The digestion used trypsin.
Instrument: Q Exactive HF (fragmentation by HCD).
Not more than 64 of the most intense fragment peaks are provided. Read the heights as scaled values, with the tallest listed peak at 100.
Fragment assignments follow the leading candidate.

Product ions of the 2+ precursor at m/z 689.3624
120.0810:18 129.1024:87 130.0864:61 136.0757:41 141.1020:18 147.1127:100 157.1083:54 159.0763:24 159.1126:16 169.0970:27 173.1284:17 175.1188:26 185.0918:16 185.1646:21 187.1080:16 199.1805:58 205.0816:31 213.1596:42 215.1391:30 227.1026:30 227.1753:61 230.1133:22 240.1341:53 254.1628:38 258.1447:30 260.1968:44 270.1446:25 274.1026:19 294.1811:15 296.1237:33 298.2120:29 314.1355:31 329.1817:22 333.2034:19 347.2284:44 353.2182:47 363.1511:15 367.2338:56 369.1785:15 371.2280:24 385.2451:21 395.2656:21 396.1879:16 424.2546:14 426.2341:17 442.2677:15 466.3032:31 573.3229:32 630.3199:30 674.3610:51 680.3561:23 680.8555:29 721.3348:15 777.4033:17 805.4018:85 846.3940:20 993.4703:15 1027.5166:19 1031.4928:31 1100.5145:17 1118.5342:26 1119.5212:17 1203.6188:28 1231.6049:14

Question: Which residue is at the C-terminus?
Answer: It is lysine (K).

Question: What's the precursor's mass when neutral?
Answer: 1376.710 Da, obtained as 2 × (m/z − 1.00728).

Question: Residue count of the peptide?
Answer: 12 amino acid residues.

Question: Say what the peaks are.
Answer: y1 = 147.1127, y2 = 260.1968, y3 = 347.2284, y5 = 573.3229, y9 = 1027.5166, b2 = 254.1628, b6 = 674.3610, b7 = 805.4018, b9 = 1031.4928, b10 = 1118.5342, b11 = 1231.6049, y1-18 = 129.1024, y1-17 = 130.0864, b3-18 = 333.2034, b10-18 = 1100.5145, a7 = 777.4033, a11 = 1203.6188, precursor-18^2 = 680.3561, precursor-17^2 = 680.8555, int. PES-18 = 296.1237, int. PES = 314.1355

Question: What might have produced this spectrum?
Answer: RPPPPEMPESLK
Assignment confidence: 99%
Alternatives: none

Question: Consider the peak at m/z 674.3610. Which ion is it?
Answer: The ion observed at m/z 674.3610 is b6. It represents the first 6 residues (RPPPPE), charge 1+.

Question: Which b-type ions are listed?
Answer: b2, b6, b7, b9, b10 and b11.

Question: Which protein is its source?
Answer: Solute carrier family 25 member 3 (Slc25a3, Q8VEM8), residues 339 to 350.